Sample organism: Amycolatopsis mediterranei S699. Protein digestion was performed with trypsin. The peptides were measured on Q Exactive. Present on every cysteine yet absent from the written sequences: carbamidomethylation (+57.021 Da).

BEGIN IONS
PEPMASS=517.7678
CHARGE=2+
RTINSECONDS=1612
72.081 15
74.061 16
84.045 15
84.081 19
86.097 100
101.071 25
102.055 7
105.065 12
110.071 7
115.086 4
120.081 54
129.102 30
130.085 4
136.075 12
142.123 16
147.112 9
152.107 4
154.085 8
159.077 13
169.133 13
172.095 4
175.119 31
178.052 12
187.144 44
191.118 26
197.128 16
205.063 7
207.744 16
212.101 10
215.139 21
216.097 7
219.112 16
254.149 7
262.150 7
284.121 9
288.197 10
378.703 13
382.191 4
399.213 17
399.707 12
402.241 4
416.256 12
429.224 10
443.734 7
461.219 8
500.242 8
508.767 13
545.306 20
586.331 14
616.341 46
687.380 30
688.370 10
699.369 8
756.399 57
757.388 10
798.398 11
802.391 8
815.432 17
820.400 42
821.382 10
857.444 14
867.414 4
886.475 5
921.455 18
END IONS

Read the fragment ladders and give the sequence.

The precursor at m/z 517.7678, charge 2+, has a neutral mass of 1033.521 Da.

In the y series, reading runs from the C-terminus and begins at water plus a proton (19.018):
y1 175.119: +156.101 = R
y2 288.197: +113.078 = L/I
y3 416.256: +128.059 = Q
y4 545.306: +129.050 = E
y5 616.341: +71.035 = A
y7 820.400: +204.059 = possibly G + M(+15.99) (order not shown)
y8 921.455: +101.055 = T
Whole peptide (MH+) minus the last y ion: 113.07 = L/I

Combined: LT[gap 204.059]AEQLR. These steps give only the mass of each gap. L stands for leucine or isoleucine, which have the same mass.

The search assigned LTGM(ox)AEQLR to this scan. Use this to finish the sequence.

Gap 204.059 -> GM(ox) (204.057)
Total: 1033.523 Da calculated, 1033.521 Da from the precursor.

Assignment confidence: confident, 99%
Peak annotations: 175.119 = y1, 288.197 = y2, 416.256 = y3, 545.306 = y4, 616.341 = y5, 382.191 = y6^2, 820.400 = y7, 921.455 = y8, 461.219 = y8^2, 215.139 = b2, 756.399 = y7-CH4SO, 802.391 = y7-H2O, 857.444 = y8-CH4SO, 429.224 = y8-CH4SO^2, 197.128 = b2-H2O, 254.149 = b3-H2O, 187.144 = a2, 508.767 = prec-H2O^2, 74.061 = immonium T, 84.045 = immonium E-H2O, 86.097 = immonium L/I, 101.071 = immonium Q, 102.055 = immonium E